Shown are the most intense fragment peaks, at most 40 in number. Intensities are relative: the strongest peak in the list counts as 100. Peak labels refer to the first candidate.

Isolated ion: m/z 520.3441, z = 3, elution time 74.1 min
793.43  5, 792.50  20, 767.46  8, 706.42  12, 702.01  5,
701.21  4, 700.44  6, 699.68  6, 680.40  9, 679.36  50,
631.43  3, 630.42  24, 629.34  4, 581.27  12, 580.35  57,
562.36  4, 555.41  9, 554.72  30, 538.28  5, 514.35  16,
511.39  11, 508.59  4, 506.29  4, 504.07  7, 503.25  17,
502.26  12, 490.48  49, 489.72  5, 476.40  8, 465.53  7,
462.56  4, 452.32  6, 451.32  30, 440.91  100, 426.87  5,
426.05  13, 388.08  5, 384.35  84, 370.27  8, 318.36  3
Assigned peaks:
- y1 +K[TMTpro], 451.32
- y2 +E, 580.35
- y3 +V, 679.36
- y4 +L, 792.50
- b3 +[TMTpro]-VLL, 630.42
- b4 +H, 767.46
- b4 2+, 384.35
- b5 2+ +L, 440.91
- b6 2+ +V, 490.48
- b7 2+ +E, 554.72
- y2-H2O, 562.36
- precursor-H2O 3+, 514.35
- y1 M+1, 452.32
- y2 M+1, 581.27
- b3 M+1, 631.43
- y3 M+1, 680.40
- y4 M+1, 793.43
Possible identities:
- [TMTpro]-VLLHLVEK[TMTpro] (99%)
Chemical formula: C61[13C]14H129N13[15N]4O17
Calculated monoisotopic mass: 1558.0103 Da
Explained intensity: 76%
Cleavages seen: 5 of 7
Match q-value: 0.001
Protein match: Tetratricopeptide repeat protein 28 (TTC28, Q96AY4)
Organism: Homo sapiens
Neutral mass: 1558.010 Da
Residues the ladder does not order: V1-L3

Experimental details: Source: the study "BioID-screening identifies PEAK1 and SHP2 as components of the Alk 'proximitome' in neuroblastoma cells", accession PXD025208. Organism of origin: Homo sapiens. Streptavidin pull-down of biotinylated proteins, on-bead LysC/trypsin digestion, TMTpro 16-plex labelling, high-pH reversed-phase fractionation into 5 fractions; nanoLC C18 on Orbitrap Fusion Lumos, SPS-MS3 reporter quantitation. Experimental condition: strain: neuroblastoma cell line expressing inducible ALK-BirA*; material: cells; extract: streptavidin pull-down of biotinylated proteins. The proteins underwent trypsin digestion. Instrument: Orbitrap Fusion Lumos; fragmentation: CID. Fragment masses are of low resolution, good to about 0.5 m/z.